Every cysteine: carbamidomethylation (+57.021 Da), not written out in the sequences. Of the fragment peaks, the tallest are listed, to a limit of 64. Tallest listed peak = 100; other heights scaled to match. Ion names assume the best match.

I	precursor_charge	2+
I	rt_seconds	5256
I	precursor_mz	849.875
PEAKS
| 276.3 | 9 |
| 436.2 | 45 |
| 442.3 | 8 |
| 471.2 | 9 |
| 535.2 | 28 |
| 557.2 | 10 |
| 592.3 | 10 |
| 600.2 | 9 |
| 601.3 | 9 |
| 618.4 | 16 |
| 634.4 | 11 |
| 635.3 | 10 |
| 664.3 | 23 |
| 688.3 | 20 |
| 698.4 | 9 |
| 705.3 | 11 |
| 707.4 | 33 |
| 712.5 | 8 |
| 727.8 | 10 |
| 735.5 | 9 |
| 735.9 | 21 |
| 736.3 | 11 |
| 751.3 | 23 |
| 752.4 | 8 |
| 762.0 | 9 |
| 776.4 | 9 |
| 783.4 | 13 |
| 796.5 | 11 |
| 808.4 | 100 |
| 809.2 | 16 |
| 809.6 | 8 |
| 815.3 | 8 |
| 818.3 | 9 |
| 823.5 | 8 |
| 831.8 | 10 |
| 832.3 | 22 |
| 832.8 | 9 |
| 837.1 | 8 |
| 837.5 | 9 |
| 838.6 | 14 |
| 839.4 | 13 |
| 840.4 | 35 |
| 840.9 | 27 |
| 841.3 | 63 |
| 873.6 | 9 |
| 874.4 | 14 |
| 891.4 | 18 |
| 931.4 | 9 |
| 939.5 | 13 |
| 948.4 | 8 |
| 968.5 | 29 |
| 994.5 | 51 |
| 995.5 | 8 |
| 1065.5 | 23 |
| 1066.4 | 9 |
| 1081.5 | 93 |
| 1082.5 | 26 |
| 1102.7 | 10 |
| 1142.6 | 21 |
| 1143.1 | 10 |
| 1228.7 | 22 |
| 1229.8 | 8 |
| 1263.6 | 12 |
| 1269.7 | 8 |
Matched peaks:
- y2 +TR, 276.3
- y3 +C, 436.2
- y4 +V, 535.2
- y5 +E, 664.3
- y6 +S, 751.3
- y7 +G, 808.4
- y8 +W, 994.5
- y9 +S, 1081.5
- y10 +F, 1228.7
- y13++ +AGN, 735.9
- b5, 471.2
- b6 +F, 618.4
- b7 +S, 705.3
- b8 +W, 891.4
- b9 +G, 948.4
- b12 +SEV, 1263.6
- b6-H2O, 600.2
- b7-NH3, 688.3
- b8-H2O, 873.6
- b8-NH3, 874.4
- b9-NH3, 931.4
- parent-H2O++, 841.3
- y6 isotope, 752.4
- y8 isotope, 995.5
- y9 isotope, 1082.5
- y10 isotope, 1229.8
Matches:
- LDAGNFSWGSEVCTR - 0.99
Modified residues: only the fixed ones
Elemental formula: C72H107N21O25S
Explained intensity: 57%
From protein: 40S ribosomal protein S8 (AB1Y20_020373, A0AB34JWR5)
Organism: Prymnesium parvum
Order not fixed by the main ion series: L1-D2, A3-N5, T14-R15

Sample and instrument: The sample was taken from Prymnesium parvum. Sample details: strain: 12B1; material: lyophilized cell pellet; extract: tryptic peptides (urea/SDS lysate). The protein sample was treated with trypsin for digestion. These are CID spectra acquired on Orbitrap Fusion. Fragment m/z values are accurate only to about 0.5.